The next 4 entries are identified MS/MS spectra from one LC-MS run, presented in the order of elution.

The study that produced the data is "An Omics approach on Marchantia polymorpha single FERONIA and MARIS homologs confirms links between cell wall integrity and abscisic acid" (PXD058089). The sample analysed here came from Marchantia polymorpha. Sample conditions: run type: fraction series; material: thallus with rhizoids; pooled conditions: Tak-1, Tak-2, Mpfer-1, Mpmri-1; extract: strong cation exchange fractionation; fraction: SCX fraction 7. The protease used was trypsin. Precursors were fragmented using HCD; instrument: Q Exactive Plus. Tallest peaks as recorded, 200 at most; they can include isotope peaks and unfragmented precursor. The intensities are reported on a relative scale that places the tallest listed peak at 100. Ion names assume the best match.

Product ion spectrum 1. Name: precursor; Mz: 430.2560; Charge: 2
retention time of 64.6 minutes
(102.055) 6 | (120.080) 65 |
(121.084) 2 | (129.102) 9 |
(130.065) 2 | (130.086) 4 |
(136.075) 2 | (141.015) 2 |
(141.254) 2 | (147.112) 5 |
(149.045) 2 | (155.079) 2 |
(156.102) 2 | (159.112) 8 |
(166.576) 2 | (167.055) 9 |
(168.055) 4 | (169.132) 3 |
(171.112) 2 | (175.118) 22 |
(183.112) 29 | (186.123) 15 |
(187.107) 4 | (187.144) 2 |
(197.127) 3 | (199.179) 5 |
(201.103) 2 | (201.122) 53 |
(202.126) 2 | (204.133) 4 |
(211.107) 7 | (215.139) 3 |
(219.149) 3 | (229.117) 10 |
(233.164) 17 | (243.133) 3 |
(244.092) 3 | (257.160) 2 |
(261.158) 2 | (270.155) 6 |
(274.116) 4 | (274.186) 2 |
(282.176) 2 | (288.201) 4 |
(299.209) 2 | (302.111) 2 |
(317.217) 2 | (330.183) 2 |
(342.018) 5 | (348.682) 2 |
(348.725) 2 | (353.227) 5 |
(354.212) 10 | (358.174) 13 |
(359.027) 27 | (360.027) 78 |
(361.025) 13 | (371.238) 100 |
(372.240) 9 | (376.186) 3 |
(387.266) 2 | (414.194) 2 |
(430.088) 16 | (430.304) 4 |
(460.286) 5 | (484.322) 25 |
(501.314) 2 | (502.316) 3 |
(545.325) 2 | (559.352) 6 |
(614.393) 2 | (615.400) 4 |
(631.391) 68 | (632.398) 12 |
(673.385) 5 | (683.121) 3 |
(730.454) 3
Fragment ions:
ion	m/z
y1 +R	175.12
y2 +V	274.19
y3 +P	371.24
y4 +L	484.32
y5 +F	631.39
y6 +V	730.45
b2 +EV	229.12
b3 +F	376.19
y2-NH3	257.16
y3-H2O	353.23
y3-NH3	354.21
b2-H2O	211.11
b3-H2O	358.17
a1	102.06
a2	201.12
internal PV-CO	169.13
internal PV	197.13
internal FL-CO	233.16
internal FL	261.16
imm F	120.08
imm F isotope	121.08
a2 isotope	202.13
y3 isotope	372.24
y5 isotope	632.40
Proposed peptide: EVFLPVR
Assignment confidence: 0.99

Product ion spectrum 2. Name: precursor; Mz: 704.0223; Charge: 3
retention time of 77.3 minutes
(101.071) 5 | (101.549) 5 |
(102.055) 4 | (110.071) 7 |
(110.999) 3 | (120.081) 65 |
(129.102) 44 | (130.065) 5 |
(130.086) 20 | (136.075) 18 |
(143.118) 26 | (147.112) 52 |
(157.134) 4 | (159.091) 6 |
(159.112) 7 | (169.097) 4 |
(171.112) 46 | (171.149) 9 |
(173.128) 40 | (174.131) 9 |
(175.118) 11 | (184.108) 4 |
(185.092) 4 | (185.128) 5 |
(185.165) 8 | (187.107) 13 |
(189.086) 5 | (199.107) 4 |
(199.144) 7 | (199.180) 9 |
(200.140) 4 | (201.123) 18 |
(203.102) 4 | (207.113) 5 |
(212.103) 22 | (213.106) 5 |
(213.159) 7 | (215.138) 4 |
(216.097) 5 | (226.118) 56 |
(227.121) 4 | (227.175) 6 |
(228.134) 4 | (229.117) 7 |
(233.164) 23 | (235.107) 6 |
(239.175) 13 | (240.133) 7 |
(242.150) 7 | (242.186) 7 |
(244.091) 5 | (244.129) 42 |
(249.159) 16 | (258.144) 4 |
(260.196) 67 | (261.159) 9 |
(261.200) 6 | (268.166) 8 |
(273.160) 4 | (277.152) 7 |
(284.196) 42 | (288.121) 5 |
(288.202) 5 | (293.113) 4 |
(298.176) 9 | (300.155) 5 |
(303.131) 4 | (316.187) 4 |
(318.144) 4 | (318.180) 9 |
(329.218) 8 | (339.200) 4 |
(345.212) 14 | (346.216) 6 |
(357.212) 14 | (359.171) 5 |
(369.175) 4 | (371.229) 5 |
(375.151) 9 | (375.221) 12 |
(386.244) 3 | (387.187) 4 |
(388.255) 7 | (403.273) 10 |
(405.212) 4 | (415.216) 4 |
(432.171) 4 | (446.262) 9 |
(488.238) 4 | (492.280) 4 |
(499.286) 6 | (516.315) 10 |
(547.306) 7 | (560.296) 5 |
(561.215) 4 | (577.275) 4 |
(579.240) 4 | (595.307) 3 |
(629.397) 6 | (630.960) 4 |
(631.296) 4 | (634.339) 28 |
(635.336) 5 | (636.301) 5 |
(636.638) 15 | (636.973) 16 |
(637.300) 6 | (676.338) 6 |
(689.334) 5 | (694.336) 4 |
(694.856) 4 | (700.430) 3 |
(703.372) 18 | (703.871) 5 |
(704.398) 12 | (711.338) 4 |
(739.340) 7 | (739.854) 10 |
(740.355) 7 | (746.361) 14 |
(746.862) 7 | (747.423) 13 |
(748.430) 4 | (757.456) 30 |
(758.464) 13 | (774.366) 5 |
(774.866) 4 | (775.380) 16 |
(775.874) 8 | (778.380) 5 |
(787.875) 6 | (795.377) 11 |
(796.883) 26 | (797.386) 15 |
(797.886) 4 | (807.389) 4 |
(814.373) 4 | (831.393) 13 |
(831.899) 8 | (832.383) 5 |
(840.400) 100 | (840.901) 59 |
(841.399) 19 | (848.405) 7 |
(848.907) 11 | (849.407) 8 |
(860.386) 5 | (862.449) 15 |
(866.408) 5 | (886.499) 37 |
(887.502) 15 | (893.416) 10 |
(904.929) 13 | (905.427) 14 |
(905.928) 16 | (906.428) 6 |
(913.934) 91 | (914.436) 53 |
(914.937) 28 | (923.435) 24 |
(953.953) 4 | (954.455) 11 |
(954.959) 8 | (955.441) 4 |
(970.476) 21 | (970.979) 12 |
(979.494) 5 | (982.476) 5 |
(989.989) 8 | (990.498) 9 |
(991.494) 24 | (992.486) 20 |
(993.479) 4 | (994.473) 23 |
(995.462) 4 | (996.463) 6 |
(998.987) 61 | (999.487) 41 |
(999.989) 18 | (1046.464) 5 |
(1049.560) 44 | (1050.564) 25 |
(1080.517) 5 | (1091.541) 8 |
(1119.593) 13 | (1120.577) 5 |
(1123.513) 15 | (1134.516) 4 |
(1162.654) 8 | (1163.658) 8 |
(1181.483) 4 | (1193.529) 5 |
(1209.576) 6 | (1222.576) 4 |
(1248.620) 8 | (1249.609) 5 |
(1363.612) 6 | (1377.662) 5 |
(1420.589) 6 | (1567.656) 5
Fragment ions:
ion	m/z
y1 +K	147.11
y2 +L	260.20
y3 +D	375.22
y4 +A	446.26
y5 +T	547.31
y6 +S	634.34
y7 +I	747.42
y8 +D	862.45
y9 +E	991.49
y10 +K	1119.59
y12 +EE	1377.66
y12++	689.33
y13++ +N	746.36
y14++ +T	796.88
y15++ +S	840.40
y16++ +F	913.93
y17++ +L	970.48
y18++ +G	998.99
b2 +LG	171.11
b3 +L	284.20
b18++	982.48
y1-H2O	129.10
y1-NH3	130.09
y2-H2O	242.19
y3-H2O	357.21
y14-H2O++	787.88
y15-H2O++	831.39
y16-H2O++	904.93
y18-H2O++	989.99
a2	143.12
internal IS-CO	173.13
internal ST	189.09
internal IS	201.12
internal FS-CO	207.11
internal TN	216.10
internal DI	229.12
internal LF-CO	233.16
internal FS	235.11
internal EK-H2O	240.13
internal NE	244.09
internal EK	258.14
internal LF	261.16
internal ADL	300.16
internal STN	303.13
internal GLF	318.18
internal EEK-H2O	369.18
internal STAD	375.15
internal EEK	387.19
internal GLFS	405.21
internal STNE	432.17
imm E	102.06
imm F	120.08
internal IS-CO isotope	174.13
y2 isotope	261.20
y6 isotope	635.34
y13++ isotope	746.86
y7 isotope	748.43
y14++ isotope	797.39
y14++ 2nd isotope	797.89
y15-H2O++ isotope	831.90
y15++ isotope	840.90
y15++ 2nd isotope	841.40
y16-H2O++ isotope	905.43
y16-H2O++ 2nd isotope	905.93
y16-H2O++ 3rd isotope	906.43
y16++ isotope	914.44
y16++ 2nd isotope	914.94
y17++ isotope	970.98
y18-H2O++ isotope	990.50
y18++ isotope	999.49
y18++ 2nd isotope	999.99
Proposed peptide: LGLFSTNEEKEDISTADLK
Assignment confidence: 0.99
Likely co-fragmented peptide: VSVEAGATFGWER, 2+, precursor 704.84. Ions: y1 175.12, b2 187.11, b4 415.22, y6 795.38, y7 866.41, y8 923.44, y9 994.47, y10 1123.51, y11 1222.58

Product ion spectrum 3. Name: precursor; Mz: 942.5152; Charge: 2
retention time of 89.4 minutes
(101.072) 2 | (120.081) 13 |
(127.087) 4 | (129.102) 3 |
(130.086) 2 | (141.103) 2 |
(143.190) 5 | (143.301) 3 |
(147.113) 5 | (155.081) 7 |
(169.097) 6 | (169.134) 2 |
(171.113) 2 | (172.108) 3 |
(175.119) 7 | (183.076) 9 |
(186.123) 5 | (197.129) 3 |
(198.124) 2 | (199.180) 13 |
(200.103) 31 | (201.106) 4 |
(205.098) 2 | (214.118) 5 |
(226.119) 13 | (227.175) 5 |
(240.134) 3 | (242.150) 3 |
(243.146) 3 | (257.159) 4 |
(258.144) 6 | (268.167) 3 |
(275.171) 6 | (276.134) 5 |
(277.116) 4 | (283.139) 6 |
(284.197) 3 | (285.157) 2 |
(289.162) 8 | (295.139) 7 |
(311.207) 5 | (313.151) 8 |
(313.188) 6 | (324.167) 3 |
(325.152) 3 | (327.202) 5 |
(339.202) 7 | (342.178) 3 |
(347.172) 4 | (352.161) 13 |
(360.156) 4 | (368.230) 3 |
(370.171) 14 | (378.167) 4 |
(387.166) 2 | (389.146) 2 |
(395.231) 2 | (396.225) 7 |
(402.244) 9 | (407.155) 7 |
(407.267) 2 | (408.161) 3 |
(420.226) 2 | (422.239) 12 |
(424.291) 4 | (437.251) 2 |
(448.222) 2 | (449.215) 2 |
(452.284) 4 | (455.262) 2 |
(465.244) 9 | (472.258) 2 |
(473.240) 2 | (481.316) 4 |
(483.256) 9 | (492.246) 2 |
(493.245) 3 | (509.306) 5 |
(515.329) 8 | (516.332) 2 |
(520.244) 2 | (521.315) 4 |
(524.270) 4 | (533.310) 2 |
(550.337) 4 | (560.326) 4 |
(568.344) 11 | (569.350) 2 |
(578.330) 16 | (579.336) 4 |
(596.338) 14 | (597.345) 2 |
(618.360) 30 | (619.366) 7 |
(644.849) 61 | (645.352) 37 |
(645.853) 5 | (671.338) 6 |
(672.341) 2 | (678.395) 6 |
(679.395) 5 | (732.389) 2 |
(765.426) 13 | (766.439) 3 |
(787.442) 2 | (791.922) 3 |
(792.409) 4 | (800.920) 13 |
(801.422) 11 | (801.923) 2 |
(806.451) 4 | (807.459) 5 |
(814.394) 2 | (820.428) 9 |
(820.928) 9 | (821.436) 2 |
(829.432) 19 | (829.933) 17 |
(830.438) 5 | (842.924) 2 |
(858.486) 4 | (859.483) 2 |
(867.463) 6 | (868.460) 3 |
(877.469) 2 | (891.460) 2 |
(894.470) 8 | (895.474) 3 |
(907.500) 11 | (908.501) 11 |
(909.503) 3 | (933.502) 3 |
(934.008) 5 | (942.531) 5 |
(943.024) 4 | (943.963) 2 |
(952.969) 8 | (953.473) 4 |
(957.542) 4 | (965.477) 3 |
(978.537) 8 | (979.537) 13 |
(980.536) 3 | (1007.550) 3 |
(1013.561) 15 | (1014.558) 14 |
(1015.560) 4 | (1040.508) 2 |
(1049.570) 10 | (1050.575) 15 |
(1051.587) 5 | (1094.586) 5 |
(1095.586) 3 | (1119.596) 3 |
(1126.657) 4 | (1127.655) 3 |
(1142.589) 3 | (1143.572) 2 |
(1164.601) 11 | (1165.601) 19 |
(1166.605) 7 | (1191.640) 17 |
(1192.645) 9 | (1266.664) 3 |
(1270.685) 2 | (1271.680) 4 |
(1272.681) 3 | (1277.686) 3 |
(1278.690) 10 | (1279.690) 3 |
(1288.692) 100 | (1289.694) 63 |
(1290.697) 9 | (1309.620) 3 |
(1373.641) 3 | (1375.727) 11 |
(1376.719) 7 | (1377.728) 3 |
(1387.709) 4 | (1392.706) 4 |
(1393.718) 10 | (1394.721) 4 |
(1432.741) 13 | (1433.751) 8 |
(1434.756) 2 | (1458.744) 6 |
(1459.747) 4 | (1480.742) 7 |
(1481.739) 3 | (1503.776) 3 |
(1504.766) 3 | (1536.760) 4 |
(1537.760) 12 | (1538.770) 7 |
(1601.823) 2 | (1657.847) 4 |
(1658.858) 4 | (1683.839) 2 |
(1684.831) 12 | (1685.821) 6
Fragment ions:
ion	m/z
y1 +K	147.11
y2 +Q	275.17
y3 +F	422.24
y5 +PV	618.36
y6 +F	765.43
y7 +E	894.47
y8 +I	1007.55
y9 +S	1094.59
y10 +P	1191.64
y11 +P	1288.69
y11++	644.85
y12 +S	1375.73
y13 +G	1432.74
y14 +A	1503.78
y15++ +P	800.92
y16 +G	1657.85
y16++	829.43
b2 +LI	227.18
b3 +G	284.20
b5 +PA	452.28
b6 +G	509.31
b7 +S	596.34
b10 +PPS	877.47
b12 +IE	1119.60
b13 +F	1266.66
y1-H2O	129.10
y1-NH3	130.09
y2-H2O	257.16
y2-NH3	258.14
y11-H2O	1270.69
y15-H2O++	791.92
y15-NH3++	792.41
y16-H2O++	820.43
b7-H2O	578.33
a2	199.18
a5	424.29
a6	481.32
a7	568.34
prec-H2O++	933.50
prec-NH3++	934.01
internal GP-CO	127.09
internal PA-CO	141.10
internal GP	155.08
internal PA	169.10
internal PV-CO	169.13
internal IG	171.11
internal PV	197.13
internal GPA	226.12
internal IGP	268.17
internal FQ	276.13
internal EF	277.12
internal GPAG	283.14
internal PAGS	313.15
internal IGPA	339.20
internal PPSI	395.23
internal PVFQ	472.26
internal EFPV	473.24
internal PPSIE	524.27
internal PPSIEF	671.34
imm Q	101.07
imm F	120.08
a7 isotope	569.35
b7-H2O isotope	579.34
b7 isotope	597.35
y5 isotope	619.37
y11++ isotope	645.35
y11++ 2nd isotope	645.85
internal PPSIEF isotope	672.34
y15++ isotope	801.42
y15++ 2nd isotope	801.92
y16-H2O++ isotope	820.93
y16-H2O++ 2nd isotope	821.44
y16++ isotope	829.93
y16++ 2nd isotope	830.44
y7 isotope	895.47
y9 isotope	1095.59
y10 isotope	1192.65
y11-H2O isotope	1271.68
y11-H2O 2nd isotope	1272.68
y11 isotope	1289.69
y11 2nd isotope	1290.70
y12 isotope	1376.72
y12 2nd isotope	1377.73
y13 isotope	1433.75
y13 2nd isotope	1434.76
y16 isotope	1658.86
Proposed peptide: LIGPAGSPPSIEFPVFQK
Assignment confidence: 0.99

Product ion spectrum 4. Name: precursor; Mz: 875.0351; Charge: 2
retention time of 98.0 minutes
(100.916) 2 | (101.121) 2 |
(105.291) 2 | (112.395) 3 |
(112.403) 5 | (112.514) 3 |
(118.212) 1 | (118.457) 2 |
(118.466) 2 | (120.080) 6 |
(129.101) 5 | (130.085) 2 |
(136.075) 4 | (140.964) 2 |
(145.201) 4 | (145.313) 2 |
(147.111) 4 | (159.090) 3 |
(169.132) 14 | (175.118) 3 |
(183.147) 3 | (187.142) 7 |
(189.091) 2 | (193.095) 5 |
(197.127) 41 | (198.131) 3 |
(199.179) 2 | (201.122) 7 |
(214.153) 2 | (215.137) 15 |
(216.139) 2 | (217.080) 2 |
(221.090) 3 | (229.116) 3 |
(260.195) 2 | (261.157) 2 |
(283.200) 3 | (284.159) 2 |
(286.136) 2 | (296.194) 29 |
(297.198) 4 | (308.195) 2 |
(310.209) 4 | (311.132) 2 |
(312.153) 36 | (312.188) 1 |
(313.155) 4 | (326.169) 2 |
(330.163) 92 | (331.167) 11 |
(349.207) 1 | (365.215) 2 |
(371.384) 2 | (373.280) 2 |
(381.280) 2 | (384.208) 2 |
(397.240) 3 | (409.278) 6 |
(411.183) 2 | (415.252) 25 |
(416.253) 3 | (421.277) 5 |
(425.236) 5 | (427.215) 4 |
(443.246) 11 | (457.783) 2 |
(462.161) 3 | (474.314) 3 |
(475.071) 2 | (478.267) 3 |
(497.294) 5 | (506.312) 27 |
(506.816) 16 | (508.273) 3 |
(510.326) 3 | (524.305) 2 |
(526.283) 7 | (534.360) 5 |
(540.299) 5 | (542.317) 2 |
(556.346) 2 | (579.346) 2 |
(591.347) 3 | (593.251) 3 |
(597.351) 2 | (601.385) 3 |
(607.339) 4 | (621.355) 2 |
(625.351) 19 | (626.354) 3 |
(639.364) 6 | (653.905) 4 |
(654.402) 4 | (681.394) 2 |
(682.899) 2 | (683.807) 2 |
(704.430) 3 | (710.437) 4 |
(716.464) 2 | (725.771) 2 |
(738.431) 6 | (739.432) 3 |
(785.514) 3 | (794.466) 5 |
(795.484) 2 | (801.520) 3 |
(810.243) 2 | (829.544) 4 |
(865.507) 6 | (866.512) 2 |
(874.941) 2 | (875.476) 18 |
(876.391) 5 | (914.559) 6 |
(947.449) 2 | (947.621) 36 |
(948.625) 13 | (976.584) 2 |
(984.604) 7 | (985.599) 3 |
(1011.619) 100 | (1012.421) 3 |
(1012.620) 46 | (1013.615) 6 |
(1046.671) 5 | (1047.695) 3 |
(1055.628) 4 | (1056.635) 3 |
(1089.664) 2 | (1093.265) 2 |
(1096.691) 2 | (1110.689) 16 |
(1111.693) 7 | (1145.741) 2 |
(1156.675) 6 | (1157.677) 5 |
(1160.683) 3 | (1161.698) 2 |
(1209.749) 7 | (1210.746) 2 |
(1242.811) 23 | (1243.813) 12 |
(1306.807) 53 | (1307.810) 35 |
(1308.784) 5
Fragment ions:
ion	m/z
y1 +K	147.11
y4 +M(+15.99)LA	478.27
y5 +I	591.35
y6 +I	704.43
y8 +PI	914.56
y8++	457.78
y9 +P	1011.62
y9++	506.31
y10 +V	1110.69
y11 +V	1209.75
y12 +P	1306.81
y12++	653.91
b2 +IT	215.14
b3 +D	330.16
b4 +L	443.25
b5 +P	540.30
b6 +V	639.36
b7 +V	738.43
y1-H2O	129.10
y1-NH3	130.09
y2-NH3	201.12
y9-CH4SO	947.62
y9-CH4SO++	474.31
y12-CH4SO	1242.81
b2-H2O	197.13
b3-H2O	312.15
b4-H2O	425.24
b6-H2O	621.36
a2	187.14
a4	415.25
a7	710.44
internal TD	217.08
internal DL	229.12
internal PVV	296.19
internal PPI	308.20
internal LPV	310.21
internal DLP	326.17
internal LPVV	409.28
internal PPII	421.28
internal TDLP	427.22
internal PPIII	534.36
internal PPIIIM(+15.99)	681.39
b2-H2O isotope	198.13
b2 isotope	216.14
internal PVV isotope	297.20
b3-H2O isotope	313.16
b3 isotope	331.17
a4 isotope	416.25
y9++ isotope	506.82
y12++ isotope	654.40
b7 isotope	739.43
y9-CH4SO isotope	948.63
y9 isotope	1012.62
y9 2nd isotope	1013.62
y10 isotope	1111.69
y11 isotope	1210.75
y12-CH4SO isotope	1243.81
y12 isotope	1307.81
Proposed peptide: ITDLPVVPPIIIM(+15.99)LAK
Assignment confidence: 0.99